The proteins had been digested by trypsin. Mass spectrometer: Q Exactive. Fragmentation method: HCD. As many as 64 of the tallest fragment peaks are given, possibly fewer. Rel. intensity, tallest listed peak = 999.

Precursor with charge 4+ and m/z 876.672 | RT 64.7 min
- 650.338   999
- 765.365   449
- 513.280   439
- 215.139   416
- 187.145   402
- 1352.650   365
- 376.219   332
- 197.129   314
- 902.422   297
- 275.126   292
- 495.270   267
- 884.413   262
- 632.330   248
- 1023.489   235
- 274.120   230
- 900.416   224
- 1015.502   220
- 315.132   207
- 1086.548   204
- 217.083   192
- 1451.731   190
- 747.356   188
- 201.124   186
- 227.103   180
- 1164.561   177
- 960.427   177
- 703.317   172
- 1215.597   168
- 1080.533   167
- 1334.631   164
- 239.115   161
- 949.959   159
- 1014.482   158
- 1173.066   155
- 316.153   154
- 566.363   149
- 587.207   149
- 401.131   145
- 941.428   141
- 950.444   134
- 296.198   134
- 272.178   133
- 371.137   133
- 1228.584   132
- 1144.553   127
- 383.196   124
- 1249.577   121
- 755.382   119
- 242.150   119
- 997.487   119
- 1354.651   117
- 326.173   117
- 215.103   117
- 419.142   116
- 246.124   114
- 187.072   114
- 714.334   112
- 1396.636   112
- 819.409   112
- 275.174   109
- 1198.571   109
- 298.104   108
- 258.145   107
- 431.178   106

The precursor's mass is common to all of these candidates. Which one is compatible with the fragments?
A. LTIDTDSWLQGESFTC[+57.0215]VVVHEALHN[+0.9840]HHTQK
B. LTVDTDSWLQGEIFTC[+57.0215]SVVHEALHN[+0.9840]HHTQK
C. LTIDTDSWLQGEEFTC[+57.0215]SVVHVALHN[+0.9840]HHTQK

B
b and y ion matches: 12 for A, 17 for B and 9 for C.

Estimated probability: 0.98
Ions assigned: 275.174 y2 +QK, 376.219 y3 +T, 513.280 y4 +H, 650.338 y5 +H, 765.365 y6 +N[+0.9840], 902.422 y7 +H, 1015.502 y8 +L, 1086.548 y9 +A, 1215.597 y10 +E, 1352.650 y11 +H, 1451.731 y12 +V, 819.409 y14^2 +SV, 949.959 y16^2 +TC[+57.0215], 1023.489 y17^2 +F, 1144.553 y19^2 +EI, 1173.066 y20^2 +G, 215.139 b2 +LT, 258.145 y2-17, 495.270 y4-18, 632.330 y5-18, 747.356 y6-18, 884.413 y7-18, 997.487 y8-18, 1334.631 y11-18, 941.428 y16-17^2, 1014.482 y17-18^2, 1164.561 y20-17^2, 1228.584 y21-17^2, 197.129 b2-18, 296.198 b3-18, 714.334 b7-18, 900.416 b8-18, 1198.571 b11-18, 187.145 a2, 187.072 internal-GE, 201.124 internal-TV, 215.103 internal-VD, 217.083 internal-DT, 239.115 internal-HT, 242.150 internal-LQ, 246.124 internal-SW-28, 274.120 internal-SW, 275.126 internal-HH, 315.132 internal-QGE, 316.153 internal-TVD, 419.142 internal-DTDS, 431.178 internal-VDTD